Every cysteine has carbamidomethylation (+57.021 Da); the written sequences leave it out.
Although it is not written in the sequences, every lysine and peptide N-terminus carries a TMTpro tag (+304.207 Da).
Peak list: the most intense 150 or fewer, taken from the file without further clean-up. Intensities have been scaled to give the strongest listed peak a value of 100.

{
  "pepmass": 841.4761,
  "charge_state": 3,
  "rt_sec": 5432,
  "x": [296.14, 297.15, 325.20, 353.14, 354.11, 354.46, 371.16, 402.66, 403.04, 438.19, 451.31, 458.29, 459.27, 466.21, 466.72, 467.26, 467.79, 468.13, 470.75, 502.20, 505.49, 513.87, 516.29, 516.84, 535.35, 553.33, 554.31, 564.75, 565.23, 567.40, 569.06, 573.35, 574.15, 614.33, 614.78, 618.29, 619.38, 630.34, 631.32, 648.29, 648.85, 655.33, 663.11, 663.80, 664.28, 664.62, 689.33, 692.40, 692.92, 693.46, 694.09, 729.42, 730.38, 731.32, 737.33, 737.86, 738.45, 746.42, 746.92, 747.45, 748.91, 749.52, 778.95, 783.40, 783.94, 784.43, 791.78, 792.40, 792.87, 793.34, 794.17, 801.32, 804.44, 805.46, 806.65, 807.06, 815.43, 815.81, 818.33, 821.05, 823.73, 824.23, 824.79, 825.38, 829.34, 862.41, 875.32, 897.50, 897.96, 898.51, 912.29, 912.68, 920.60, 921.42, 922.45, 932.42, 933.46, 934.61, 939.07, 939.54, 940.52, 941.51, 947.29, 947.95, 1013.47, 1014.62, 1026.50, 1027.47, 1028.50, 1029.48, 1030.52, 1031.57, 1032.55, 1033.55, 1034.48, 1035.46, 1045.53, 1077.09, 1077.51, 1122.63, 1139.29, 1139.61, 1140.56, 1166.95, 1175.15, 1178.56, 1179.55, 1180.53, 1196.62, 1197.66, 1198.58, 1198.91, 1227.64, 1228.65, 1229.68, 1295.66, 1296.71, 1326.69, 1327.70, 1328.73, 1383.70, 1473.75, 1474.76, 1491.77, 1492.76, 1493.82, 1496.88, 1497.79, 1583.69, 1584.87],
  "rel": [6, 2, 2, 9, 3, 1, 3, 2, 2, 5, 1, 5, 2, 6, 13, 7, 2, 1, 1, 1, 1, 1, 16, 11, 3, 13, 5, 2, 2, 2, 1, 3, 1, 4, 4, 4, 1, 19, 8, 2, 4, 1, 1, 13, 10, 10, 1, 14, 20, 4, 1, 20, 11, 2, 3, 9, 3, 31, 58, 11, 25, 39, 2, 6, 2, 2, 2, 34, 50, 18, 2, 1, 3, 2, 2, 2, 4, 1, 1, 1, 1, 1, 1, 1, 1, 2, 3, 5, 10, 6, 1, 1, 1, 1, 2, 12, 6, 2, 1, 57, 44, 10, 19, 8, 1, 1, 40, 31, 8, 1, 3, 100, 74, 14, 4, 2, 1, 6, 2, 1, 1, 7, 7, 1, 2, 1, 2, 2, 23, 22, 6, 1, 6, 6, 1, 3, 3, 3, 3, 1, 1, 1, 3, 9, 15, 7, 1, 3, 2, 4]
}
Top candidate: EAIADAGVPVVGLSPIVGDSPVR
ID confidence: secure
Monoisotopic mass: 2521.4076 Da
Mass error: -0.5 ppm
Share of listed intensity explained: 59%
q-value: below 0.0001
Source protein: Phosphoenolpyruvate transferase (fbiA, A0A291Q951)
Taxon: Streptomyces formicae
Measured neutral mass: 2521.406 Da
Order not fixed by the main ion series: E1-I3, A4-D5, A6-G7, P9-V10, P15-I16, P21-R23
Fragment assignments:
y3 +PVR: 371.16
y4 +S: 458.29
y5 +D: 573.35
y6 +G: 630.34
y7 +V: 729.42
y9 +PI: 939.54
y10 +S: 1026.50
y11 +L: 1139.61
y12 +G: 1196.62
y13 +V: 1295.66
y15 +PV: 1491.77
y15++: 746.92
b3 +EAI: 618.29
b5 +AD: 804.44
b7 +AG: 932.42
b7++: 466.72
b8 +V: 1031.57
b8++: 516.29
b10 +PV: 1227.64
b11 +V: 1326.69
b11++: 663.80
b12++ +G: 692.40
b13++ +L: 748.91
b14++ +S: 792.87
b16++ +PI: 897.96
b17++ +V: 947.29
y3-H2O: 353.14
y3-H2O isotope: 354.11
y5 isotope: 574.15
b3 isotope: 619.38
y6 isotope: 631.32
y7 isotope: 730.38
b5 isotope: 805.46
b7 isotope: 933.46
y9 isotope: 940.52
y10 isotope: 1027.47
b8 isotope: 1032.55
y13 isotope: 1296.71

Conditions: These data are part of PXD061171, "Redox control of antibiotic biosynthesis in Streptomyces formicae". Sample origin: Streptomyces formicae. Experimental condition: material: whole-cell biomass; medium: SFM agar; time: 5 days growth. Digestion enzyme: trypsin. Mass spectrometer Orbitrap Eclipse, fragmentation CID. MS2 resolution: low (0.5 m/z tolerance).